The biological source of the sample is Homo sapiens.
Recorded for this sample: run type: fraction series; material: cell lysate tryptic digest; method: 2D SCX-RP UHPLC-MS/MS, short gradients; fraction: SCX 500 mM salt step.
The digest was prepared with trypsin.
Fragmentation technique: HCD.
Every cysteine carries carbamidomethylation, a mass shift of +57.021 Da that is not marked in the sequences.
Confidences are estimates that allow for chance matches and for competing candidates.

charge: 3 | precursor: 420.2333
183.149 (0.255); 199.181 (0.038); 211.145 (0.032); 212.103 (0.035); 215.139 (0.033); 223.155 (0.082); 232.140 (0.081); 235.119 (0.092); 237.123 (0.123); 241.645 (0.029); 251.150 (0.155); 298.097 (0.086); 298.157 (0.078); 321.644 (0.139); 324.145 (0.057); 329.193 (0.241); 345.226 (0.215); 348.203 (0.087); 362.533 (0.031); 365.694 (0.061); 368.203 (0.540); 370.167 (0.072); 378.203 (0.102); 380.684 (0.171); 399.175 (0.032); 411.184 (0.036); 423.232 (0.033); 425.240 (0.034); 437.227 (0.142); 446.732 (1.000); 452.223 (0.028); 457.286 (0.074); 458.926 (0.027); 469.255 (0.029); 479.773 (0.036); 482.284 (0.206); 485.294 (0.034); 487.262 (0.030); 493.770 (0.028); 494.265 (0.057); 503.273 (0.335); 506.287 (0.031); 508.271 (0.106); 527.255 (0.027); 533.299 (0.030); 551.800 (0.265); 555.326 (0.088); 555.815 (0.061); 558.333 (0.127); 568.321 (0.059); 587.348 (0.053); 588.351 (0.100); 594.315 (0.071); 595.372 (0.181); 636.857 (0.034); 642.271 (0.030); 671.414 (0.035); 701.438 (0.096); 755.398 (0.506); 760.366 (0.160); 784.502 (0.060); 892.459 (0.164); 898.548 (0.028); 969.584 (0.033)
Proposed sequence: GVPLHCLHGLR
ID confidence: 0.99
Chemical formula: C55H91N19O13S
Calculated monoisotopic mass: 1257.6764 Da
Mass error: +1.3 ppm
Bond coverage: 7 of 10
Residues the ladder does not order: G1-V2, G9-R11
Peak assignments: 345.23 [y3], 482.28 [y4], 241.65 [y4++], 595.37 [y5], 755.40 [y6], 378.20 [y6++], 892.46 [y7], 446.73 [y7++], 503.27 [y8++], 551.80 [y9++], 368.20 [y9+++], 183.15 [internal PL-CO], 211.15 [internal PL], 223.16 [internal LH-CO], 251.15 [internal LH], 298.10 [internal HC], 348.20 [internal PLH], 411.18 [internal LHC]